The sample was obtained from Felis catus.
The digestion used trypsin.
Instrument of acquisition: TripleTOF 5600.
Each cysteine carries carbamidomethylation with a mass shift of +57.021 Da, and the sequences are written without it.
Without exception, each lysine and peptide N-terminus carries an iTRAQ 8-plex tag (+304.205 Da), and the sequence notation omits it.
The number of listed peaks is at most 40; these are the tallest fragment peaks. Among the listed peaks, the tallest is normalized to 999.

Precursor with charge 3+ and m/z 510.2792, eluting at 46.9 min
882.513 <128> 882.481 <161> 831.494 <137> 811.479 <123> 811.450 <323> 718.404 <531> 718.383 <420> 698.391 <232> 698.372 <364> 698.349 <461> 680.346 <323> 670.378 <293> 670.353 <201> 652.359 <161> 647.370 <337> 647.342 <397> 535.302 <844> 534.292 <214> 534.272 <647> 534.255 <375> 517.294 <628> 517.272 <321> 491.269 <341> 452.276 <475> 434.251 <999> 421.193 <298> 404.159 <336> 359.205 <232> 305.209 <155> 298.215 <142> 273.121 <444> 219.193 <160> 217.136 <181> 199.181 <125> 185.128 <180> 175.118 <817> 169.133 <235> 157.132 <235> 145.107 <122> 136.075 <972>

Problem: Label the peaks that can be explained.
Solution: {"175.118": "y1", "421.193": "y3", "534.272": "y4", "647.342": "y5", "718.383": "y6", "434.251": "b1", "535.302": "b2", "698.372": "b3", "811.450": "b4", "882.481": "b5", "273.121": "y2-NH3", "404.159": "y3-NH3", "517.294": "b2-H2O", "680.346": "b3-H2O", "670.378": "a3", "157.132": "int. LA-CO", "185.128": "int. LA", "136.075": "imm. Y", "305.209": "whole tag"}

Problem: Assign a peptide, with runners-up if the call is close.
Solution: ETYLAILMDR
Estimated confidence: confident, 99%
Alternatives: -

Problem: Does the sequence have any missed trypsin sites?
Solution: No site was missed.

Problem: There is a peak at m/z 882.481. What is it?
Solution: m/z 882.481 = b5; the first 5 residues (ETYLA), charge 1+.

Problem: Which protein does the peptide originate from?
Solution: Succinate--CoA ligase [ADP-forming] subunit beta, mitochondrial (SUCLG2, A0ABI7W6B3), residues 151 to 160.

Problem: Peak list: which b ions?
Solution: b1, b2, b3, b4 and b5.